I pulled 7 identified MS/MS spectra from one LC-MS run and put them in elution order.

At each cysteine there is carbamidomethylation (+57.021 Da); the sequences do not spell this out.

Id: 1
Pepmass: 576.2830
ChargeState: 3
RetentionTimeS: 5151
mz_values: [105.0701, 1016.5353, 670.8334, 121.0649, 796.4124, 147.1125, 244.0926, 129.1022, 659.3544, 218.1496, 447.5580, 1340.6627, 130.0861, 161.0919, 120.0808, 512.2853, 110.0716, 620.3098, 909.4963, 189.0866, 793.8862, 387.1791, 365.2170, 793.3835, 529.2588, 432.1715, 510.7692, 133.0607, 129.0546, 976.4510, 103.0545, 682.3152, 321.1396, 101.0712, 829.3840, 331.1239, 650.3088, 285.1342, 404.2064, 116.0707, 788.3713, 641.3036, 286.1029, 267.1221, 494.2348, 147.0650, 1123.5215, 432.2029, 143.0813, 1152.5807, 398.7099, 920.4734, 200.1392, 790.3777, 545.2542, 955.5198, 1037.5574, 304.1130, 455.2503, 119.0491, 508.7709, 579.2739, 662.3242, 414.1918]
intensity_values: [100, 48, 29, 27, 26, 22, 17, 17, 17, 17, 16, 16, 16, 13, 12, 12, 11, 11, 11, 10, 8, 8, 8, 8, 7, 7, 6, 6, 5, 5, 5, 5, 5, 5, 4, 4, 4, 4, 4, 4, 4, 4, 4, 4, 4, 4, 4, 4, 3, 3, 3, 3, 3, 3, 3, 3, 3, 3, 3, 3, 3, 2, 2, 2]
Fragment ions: 147.1125 -> y1+; 218.1496 -> y2+; 365.2170 -> y3+; 512.2853 -> y4+; 659.3544 -> y5+; 796.4124 -> y6+; 398.7099 -> y6++; 909.4963 -> y7+; 455.2503 -> y7++; 1037.5574 -> y8+; 1152.5807 -> y9+; 620.3098 -> y10++; 1340.6627 -> y11+; 670.8334 -> y11++; 447.5580 -> y11+++; 129.1022 -> y1-H2O+; 130.0861 -> y1-NH3+; 200.1392 -> y2-H2O+; 510.7692 -> y8-NH3++; 662.3242 -> y11-NH3++; 286.1029 -> internal TSD-H2O; 304.1130 -> internal TSD; 331.1239 -> internal SDQ; 432.1715 -> internal TSDQ; 432.2029 -> internal HFF; 494.2348 -> internal DQIH; 579.2739 -> internal HFFF; 101.0712 -> immonium Q; 110.0716 -> immonium H; 120.0808 -> immonium F
First choice: [Acetyl]-SEKTSDQIHFFFAK
Probability correct: 99%
Organism: Homo sapiens
Residues whose order the peaks leave open: S1-K3

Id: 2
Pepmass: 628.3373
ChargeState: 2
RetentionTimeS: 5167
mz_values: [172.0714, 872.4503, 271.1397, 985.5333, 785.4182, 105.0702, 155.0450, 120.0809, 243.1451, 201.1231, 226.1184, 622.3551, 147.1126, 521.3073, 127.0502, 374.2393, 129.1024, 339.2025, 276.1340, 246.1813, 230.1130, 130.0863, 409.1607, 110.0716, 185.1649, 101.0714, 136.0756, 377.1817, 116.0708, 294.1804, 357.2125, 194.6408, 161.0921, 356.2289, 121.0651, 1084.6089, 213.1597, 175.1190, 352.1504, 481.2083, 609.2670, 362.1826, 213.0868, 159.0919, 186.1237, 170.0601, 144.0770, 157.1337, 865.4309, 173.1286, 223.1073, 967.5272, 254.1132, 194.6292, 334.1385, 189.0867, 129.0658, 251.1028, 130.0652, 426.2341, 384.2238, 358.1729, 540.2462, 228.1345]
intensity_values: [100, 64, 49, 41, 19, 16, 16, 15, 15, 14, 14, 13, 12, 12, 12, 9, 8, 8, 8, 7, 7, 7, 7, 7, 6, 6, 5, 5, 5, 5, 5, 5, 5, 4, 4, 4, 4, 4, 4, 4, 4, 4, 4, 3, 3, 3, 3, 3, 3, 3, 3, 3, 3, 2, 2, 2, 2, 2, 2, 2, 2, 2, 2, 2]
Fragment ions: 147.1126 -> y1+; 246.1813 -> y2+; 374.2393 -> y3+; 521.3073 -> y4+; 622.3551 -> y5+; 785.4182 -> y6+; 872.4503 -> y7+; 985.5333 -> y8+; 1084.6089 -> y9+; 172.0714 -> b2+; 271.1397 -> b3+; 384.2238 -> b4+; 129.1024 -> y1-H2O+; 130.0863 -> y1-NH3+; 356.2289 -> y3-H2O+; 357.2125 -> y3-NH3+; 967.5272 -> y8-H2O+; 155.0450 -> b2-NH3+; 254.1132 -> b3-NH3+; 144.0770 -> a2+; 243.1451 -> a3+; 173.1286 -> internal LS-CO; 185.1649 -> internal VL-CO; 201.1231 -> internal LS; 213.1597 -> internal VL; 223.1073 -> internal SY-CO; 228.1345 -> internal QV; 251.1028 -> internal SY; 276.1340 -> internal FQ; 334.1385 -> internal SYT-H2O; 352.1504 -> internal SYT; 377.1817 -> internal TFQ; 540.2462 -> internal YTFQ; 101.0714 -> immonium Q; 120.0809 -> immonium F; 136.0756 -> immonium Y
First choice: GNVLSYTFQVK
Probability correct: 99%
Organism: Homo sapiens
Residues whose order the peaks leave open: G1-N2

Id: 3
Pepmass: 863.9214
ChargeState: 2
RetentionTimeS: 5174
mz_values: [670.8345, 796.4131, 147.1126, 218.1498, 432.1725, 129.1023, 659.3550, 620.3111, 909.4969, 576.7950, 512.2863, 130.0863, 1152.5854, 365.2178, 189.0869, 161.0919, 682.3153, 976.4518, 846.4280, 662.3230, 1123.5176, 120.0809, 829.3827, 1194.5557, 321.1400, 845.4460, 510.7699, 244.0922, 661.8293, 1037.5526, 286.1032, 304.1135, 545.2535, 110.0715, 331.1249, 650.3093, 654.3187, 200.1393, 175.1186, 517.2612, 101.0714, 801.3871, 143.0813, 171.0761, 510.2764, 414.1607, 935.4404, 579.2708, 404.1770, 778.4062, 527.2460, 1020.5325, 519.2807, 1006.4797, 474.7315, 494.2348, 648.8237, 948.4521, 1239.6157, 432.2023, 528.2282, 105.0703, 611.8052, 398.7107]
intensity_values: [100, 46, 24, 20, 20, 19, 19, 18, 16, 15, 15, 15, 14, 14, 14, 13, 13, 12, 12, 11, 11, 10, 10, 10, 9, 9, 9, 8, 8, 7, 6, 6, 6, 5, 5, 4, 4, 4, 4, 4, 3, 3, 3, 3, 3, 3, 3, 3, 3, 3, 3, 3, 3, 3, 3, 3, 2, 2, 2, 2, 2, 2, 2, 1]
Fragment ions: 147.1126 -> y1+; 218.1498 -> y2+; 365.2178 -> y3+; 512.2863 -> y4+; 659.3550 -> y5+; 796.4131 -> y6+; 909.4969 -> y7+; 1037.5526 -> y8+; 519.2807 -> y8++; 1152.5854 -> y9+; 576.7950 -> y9++; 1239.6157 -> y10+; 620.3111 -> y10++; 670.8345 -> y11++; 129.1023 -> y1-H2O+; 130.0863 -> y1-NH3+; 200.1393 -> y2-H2O+; 1020.5325 -> y8-NH3+; 510.7699 -> y8-NH3++; 661.8293 -> y11-H2O++; 662.3230 -> y11-NH3++; 161.0919 -> internal TS-CO; 171.0761 -> internal TS-H2O; 189.0869 -> internal TS; 244.0922 -> internal DQ; 286.1032 -> internal TSD-H2O; 304.1135 -> internal TSD; 331.1249 -> internal SDQ; 432.1725 -> internal TSDQ; 432.2023 -> internal HFF; 494.2348 -> internal DQIH; 579.2708 -> internal HFFF; 101.0714 -> immonium Q; 110.0715 -> immonium H; 120.0809 -> immonium F
First choice: [Acetyl]-SEKTSDQIHFFFAK
Probability correct: 98%
Organism: Homo sapiens
Residues whose order the peaks leave open: S1-K3

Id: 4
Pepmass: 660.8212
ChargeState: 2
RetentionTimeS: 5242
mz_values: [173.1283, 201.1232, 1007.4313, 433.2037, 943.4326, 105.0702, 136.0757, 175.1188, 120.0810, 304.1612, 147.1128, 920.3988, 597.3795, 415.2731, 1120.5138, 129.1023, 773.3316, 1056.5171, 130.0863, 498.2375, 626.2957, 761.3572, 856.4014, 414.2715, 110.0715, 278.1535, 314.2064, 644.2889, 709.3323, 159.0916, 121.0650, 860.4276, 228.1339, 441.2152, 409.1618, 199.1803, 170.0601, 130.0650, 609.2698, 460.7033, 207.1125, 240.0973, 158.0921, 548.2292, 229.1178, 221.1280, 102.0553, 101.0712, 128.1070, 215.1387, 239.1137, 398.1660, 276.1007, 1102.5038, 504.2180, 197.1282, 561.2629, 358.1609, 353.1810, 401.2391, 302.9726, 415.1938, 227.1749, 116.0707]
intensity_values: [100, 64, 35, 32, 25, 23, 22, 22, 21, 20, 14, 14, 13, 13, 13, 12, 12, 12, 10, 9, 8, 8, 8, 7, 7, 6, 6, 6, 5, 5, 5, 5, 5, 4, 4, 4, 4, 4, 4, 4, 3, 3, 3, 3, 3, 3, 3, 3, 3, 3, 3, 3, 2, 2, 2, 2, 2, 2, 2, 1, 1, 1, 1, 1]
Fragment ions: 147.1128 -> y1+; 278.1535 -> y2+; 441.2152 -> y3+; 498.2375 -> y4+; 626.2957 -> y5+; 773.3316 -> y6+; 920.3988 -> y7+; 460.7033 -> y7++; 1007.4313 -> y8+; 504.2180 -> y8++; 1120.5138 -> y9+; 201.1232 -> b2+; 314.2064 -> b3+; 401.2391 -> b4+; 129.1023 -> y1-H2O+; 130.0863 -> y1-NH3+; 609.2698 -> y5-NH3+; 709.3323 -> y6-CH4SO+; 856.4014 -> y7-CH4SO+; 943.4326 -> y8-CH4SO+; 1056.5171 -> y9-CH4SO+; 1102.5038 -> y9-H2O+; 173.1283 -> a2+; 199.1803 -> internal LL-CO; 227.1749 -> internal LL; 276.1007 -> internal M[Oxidation]Q; 101.0712 -> immonium Q; 120.0810 -> immonium F; 136.0757 -> immonium Y
First choice: SLLSFM[Oxidation]QGYMK
Probability correct: 99%
Organism: Homo sapiens
Residues whose order the peaks leave open: S1-L2

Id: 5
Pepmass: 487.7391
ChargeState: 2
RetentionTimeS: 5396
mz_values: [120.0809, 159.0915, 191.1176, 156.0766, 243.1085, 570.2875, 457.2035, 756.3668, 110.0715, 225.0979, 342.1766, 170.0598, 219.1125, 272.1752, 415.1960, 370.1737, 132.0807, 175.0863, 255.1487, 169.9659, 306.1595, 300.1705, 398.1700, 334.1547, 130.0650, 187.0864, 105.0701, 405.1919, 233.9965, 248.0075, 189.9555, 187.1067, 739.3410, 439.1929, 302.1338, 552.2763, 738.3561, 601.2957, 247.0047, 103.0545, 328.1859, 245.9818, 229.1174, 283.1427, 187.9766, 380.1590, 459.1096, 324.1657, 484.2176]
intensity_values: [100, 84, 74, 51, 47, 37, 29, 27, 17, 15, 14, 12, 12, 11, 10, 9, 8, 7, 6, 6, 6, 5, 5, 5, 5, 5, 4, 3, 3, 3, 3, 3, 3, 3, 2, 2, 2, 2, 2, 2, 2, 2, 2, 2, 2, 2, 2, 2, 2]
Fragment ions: 156.0766 -> y1+; 243.1085 -> y2+; 342.1766 -> y3+; 457.2035 -> y4+; 570.2875 -> y5+; 756.3668 -> y6+; 219.1125 -> b2+; 405.1919 -> b3+; 225.0979 -> y2-H2O+; 324.1657 -> y3-H2O+; 439.1929 -> y4-H2O+; 552.2763 -> y5-H2O+; 738.3561 -> y6-H2O+; 191.1176 -> a2+; 187.1067 -> internal VS; 229.1174 -> internal LD; 272.1752 -> internal WL-CO; 300.1705 -> internal WL; 302.1338 -> internal DVS; 306.1595 -> internal FW-CO; 328.1859 -> internal LDV; 334.1547 -> internal FW; 415.1960 -> internal WLD; 110.0715 -> immonium H; 120.0809 -> immonium F; 159.0915 -> immonium W
First choice: AFWLDVSH
Probability correct: 99%
Organism: Homo sapiens
Residues whose order the peaks leave open: A1-F2

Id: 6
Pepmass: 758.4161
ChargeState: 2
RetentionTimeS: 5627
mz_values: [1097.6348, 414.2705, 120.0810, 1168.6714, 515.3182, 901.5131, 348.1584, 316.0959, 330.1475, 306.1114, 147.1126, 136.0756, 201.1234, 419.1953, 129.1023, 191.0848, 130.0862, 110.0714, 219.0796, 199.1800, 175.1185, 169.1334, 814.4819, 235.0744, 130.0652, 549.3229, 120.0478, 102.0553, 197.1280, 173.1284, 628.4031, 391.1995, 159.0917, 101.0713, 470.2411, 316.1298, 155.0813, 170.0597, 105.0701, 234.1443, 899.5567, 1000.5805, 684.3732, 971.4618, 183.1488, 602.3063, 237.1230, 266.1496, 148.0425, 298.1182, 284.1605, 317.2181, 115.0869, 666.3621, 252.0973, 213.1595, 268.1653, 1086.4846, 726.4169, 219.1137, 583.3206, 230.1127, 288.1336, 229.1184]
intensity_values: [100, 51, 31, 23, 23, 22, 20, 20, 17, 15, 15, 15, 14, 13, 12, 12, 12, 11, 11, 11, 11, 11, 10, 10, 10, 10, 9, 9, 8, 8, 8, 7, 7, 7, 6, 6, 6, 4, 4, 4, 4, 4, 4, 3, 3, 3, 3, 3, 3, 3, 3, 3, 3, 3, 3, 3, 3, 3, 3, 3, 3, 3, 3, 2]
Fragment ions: 147.1126 -> y1+; 317.2181 -> y3+; 414.2705 -> y4+; 515.3182 -> y5+; 628.4031 -> y6+; 814.4819 -> y7+; 901.5131 -> y8+; 1000.5805 -> y9+; 1097.6348 -> y10+; 549.3229 -> y10++; 1168.6714 -> y11+; 201.1234 -> b2+; 348.1584 -> b3+; 419.1953 -> b4+; 129.1023 -> y1-H2O+; 130.0862 -> y1-NH3+; 284.1605 -> b3-CH4SO+; 330.1475 -> b3-H2O+; 173.1284 -> a2+; 391.1995 -> a4+; 726.4169 -> prec-CH4SO++; 155.0813 -> internal PG; 169.1334 -> internal PV-CO; 191.0848 -> internal M[Oxidation]A-CO; 197.1280 -> internal PV; 219.0796 -> internal M[Oxidation]A; 235.0744 -> internal SM[Oxidation]; 268.1653 -> internal APV; 306.1114 -> internal SM[Oxidation]A; 316.1298 -> internal M[Oxidation]AP; 470.2411 -> internal PVSW; 583.3206 -> internal PVSWI; 684.3732 -> internal PVSWIT; 159.0917 -> immonium W
First choice: LSM[Oxidation]APVSWITPGLK
Probability correct: 99%
Organism: Homo sapiens
Residues whose order the peaks leave open: L1-S2, G12-L13

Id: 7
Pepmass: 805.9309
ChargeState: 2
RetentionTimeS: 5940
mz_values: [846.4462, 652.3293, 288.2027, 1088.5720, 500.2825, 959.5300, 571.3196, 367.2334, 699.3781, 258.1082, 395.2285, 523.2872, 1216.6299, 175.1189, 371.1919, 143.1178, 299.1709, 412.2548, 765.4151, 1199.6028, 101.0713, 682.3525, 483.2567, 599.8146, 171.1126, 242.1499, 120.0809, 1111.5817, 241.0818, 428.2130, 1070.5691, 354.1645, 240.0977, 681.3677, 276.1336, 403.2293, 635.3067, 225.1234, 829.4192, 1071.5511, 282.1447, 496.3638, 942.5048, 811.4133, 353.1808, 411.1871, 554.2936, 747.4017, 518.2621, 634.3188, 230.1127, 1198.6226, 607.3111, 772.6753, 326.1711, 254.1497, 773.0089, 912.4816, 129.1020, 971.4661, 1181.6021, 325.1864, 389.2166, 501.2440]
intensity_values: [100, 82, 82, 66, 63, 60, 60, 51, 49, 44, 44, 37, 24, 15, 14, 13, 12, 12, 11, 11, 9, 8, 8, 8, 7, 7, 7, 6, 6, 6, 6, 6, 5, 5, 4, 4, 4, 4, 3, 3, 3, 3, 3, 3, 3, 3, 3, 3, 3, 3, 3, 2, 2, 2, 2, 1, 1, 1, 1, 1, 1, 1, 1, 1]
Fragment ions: 175.1189 -> y1+; 288.2027 -> y2+; 403.2293 -> y3+; 500.2825 -> y4+; 571.3196 -> y5+; 699.3781 -> y6+; 846.4462 -> y7+; 959.5300 -> y8+; 1088.5720 -> y9+; 1216.6299 -> y10+; 225.1234 -> b2+; 282.1447 -> b3+; 395.2285 -> b4+; 523.2872 -> b5+; 652.3293 -> b6+; 765.4151 -> b7+; 912.4816 -> b8+; 1111.5817 -> b10+; 483.2567 -> y4-NH3+; 554.2936 -> y5-NH3+; 681.3677 -> y6-H2O+; 682.3525 -> y6-NH3+; 829.4192 -> y7-NH3+; 942.5048 -> y8-NH3+; 1070.5691 -> y9-H2O+; 1071.5511 -> y9-NH3+; 1198.6226 -> y10-H2O+; 1199.6028 -> y10-NH3+; 599.8146 -> y10-H2O++; 634.3188 -> b6-H2O+; 635.3067 -> b6-NH3+; 747.4017 -> b7-H2O+; 254.1497 -> a3+; 367.2334 -> a4+; 143.1178 -> internal LG-CO; 171.1126 -> internal LG; 230.1127 -> internal QE-CO; 240.0977 -> internal QE-H2O; 242.1499 -> internal LQ; 258.1082 -> internal QE; 276.1336 -> internal FQ; 299.1709 -> internal GLQ; 326.1711 -> internal PDL; 353.1808 -> internal LQE-H2O; 371.1919 -> internal LQE; 389.2166 -> internal LFQ; 412.2548 -> internal LGLQ; 428.2130 -> internal GLQE; 518.2621 -> internal QELF; 101.0713 -> immonium Q; 120.0809 -> immonium F
First choice: [Gln->pyro-Glu]-QLGLQELFQAPDLR
Probability correct: 99%
Organism: Homo sapiens
Residues whose order the peaks leave open: Q1-L2

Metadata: The sample under study is from Homo sapiens. The sample: extract: depleted plasma, basic reversed-phase peptide fraction; fraction: 5. Fragmentation technique: HCD.